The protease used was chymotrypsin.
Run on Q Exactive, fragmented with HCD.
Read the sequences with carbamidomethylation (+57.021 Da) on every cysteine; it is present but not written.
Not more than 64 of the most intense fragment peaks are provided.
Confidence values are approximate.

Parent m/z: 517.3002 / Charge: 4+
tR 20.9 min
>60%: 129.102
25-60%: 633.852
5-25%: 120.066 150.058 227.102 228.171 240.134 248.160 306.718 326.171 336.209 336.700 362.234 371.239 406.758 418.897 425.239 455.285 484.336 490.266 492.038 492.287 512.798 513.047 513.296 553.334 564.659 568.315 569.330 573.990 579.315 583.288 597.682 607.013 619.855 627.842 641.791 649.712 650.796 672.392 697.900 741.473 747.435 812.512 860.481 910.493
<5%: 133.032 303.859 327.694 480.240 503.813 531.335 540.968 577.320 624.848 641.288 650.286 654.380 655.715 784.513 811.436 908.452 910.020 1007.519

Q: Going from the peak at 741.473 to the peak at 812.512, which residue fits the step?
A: The residue mass of alanine (A) is 71.037, which matches the gap of 71.039.

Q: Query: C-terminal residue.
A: Threonine, T.

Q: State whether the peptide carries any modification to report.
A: None to report.

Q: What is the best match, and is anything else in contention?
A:
- RKAKKEAPPMEKPEVVKT (0.99)

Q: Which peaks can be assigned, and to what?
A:
* 633.852 = b11(2+)
* 406.758 = b7(2+)
* 120.066 = y1
* 672.392 = y6
* 569.330 = b10(2+)
* 573.990 = b15(3+)
* 812.512 = b7
* 336.700 = y6(2+)
* 455.285 = b8(2+)
* 513.047 = prec-NH3(4+)
* 627.842 = y11(2+)
* 326.171 = internal PEV
* 513.296 = prec-NH3(4+) 13C
* 697.900 = b12(2+)
* 248.160 = y2
* 306.718 = b5(2+)
* 484.336 = b4
* 512.798 = prec-H2O(4+)
* 607.013 = b16(3+)
* 227.102 = internal PE
* 425.239 = internal PEVV
* 418.897 = y11(3+)
* 371.239 = b6(2+)
* 336.209 = b9(3+)
* 362.234 = b6-H2O(2+)
* 860.481 = b15(2+)
* 579.315 = y10(2+)
* 228.171 = internal VK
* 649.712 = b17(3+)
* 583.288 = internal PPMEK
* 553.334 = internal PEVVK
* 741.473 = b6
* 540.968 = b14(3+)
* 784.513 = a7
* 910.020 = b16(2+)
* 327.694 = y6-H2O(2+)
* 303.859 = b8(3+)
* 503.813 = b9(2+)
* 624.848 = b11-H2O(2+)
* 654.380 = y6-H2O

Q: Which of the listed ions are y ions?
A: y1, y2, y6, y10 and y11.

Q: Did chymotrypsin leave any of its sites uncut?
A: None were missed.

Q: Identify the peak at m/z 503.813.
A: The peak at m/z 503.813 comes from b9(2+), that is, the first 9 residues (RKAKKEAPP), charge 2+.